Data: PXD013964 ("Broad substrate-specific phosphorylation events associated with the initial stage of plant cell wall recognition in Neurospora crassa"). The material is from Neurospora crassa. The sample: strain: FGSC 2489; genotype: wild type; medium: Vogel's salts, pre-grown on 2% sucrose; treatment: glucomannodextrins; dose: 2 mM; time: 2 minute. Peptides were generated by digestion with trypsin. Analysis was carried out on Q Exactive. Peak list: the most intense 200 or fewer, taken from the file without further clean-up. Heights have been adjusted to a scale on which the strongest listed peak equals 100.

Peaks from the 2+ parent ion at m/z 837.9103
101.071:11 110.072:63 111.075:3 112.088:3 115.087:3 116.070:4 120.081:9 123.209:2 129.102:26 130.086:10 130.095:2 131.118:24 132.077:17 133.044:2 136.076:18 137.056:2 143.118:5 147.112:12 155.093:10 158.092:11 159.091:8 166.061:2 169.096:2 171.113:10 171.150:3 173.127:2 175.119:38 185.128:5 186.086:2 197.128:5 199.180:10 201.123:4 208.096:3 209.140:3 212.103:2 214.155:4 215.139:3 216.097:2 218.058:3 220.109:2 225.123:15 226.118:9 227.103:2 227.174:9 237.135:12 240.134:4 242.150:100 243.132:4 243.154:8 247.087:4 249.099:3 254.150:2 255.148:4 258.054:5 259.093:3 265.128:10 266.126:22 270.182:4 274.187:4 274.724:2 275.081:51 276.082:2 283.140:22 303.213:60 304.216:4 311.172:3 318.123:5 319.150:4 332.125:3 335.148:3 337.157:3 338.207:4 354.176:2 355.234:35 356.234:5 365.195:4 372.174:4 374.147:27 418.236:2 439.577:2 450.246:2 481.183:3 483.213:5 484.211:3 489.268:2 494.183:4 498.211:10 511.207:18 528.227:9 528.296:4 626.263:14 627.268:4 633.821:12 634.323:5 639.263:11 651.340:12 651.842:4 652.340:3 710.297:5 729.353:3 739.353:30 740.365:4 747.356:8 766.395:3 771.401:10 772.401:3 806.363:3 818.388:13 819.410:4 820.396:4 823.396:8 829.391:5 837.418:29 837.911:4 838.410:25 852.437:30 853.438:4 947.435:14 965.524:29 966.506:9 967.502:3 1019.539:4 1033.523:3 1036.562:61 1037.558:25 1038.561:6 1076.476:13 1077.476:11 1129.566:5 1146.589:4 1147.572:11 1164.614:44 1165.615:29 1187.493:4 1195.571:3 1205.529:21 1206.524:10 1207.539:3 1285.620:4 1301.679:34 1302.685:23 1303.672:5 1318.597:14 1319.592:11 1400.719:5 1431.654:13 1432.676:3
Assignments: [(175.119, "y1"), (335.148, "y2"), (498.211, "y3"), (626.263, "y4"), (739.353, "y5"), (852.437, "y6"), (965.524, "y7"), (1036.562, "y8"), (1164.614, "y9"), (1301.679, "y10"), (651.340, "y10 2+"), (1400.719, "y11"), (275.081, "b2"), (374.147, "b3"), (511.207, "b4"), (639.263, "b5"), (710.297, "b6"), (823.396, "b7"), (158.092, "y1-NH3"), (318.123, "y2-NH3"), (481.183, "y3-NH3"), (1019.539, "y8-NH3"), (1147.572, "y9-NH3"), (258.054, "b2-NH3"), (494.183, "b4-NH3"), (806.363, "b7-NH3"), (247.087, "a2"), (483.213, "a4"), (829.391, "prec-NH3 2+"), (837.911, "prec 2+"), (185.128, "internal-AL"), (199.180, "internal-LL-CO"), (209.140, "internal-VH-CO"), (214.155, "internal-LQ-CO"), (227.174, "internal-LL"), (237.135, "internal-VH"), (242.150, "internal-LQ"), (266.126, "internal-HQ"), (355.234, "internal-LLQ"), (365.195, "internal-VHQ"), (450.246, "internal-HQAL"), (101.071, "immonium Q"), (110.072, "immonium H"), (112.088, "immonium R-NH3"), (133.044, "immonium C(cam)"), (136.076, "immonium Y"), (111.075, "immonium H isotope"), (243.154, "internal-LQ isotope"), (276.082, "b2 isotope"), (356.234, "internal-LLQ isotope"), (627.268, "y4 isotope"), (651.842, "y10 2+ isotope"), (652.340, "y10 2+ 2nd isotope"), (853.438, "y6 isotope"), (1037.558, "y8 isotope"), (1038.561, "y8 2nd isotope"), (1165.615, "y9 isotope"), (1302.685, "y10 isotope")]
Candidate peptides:
1. NC[+57.0215]VHQALLLQYC[+57.0215]R	high
Modifications: carbamidomethylation on C2 and carbamidomethylation on C12; Elemental formula: C71H115N23O20S2; Calculated monoisotopic mass: 1673.8130 Da; Mass error: -4.2 ppm; Explained intensity: 58%; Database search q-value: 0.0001; Source protein: Hsp90 chaperone protein kinase-targeting subunit (NCU00472, Q7RXX3); Neutral mass: 1673.806 Da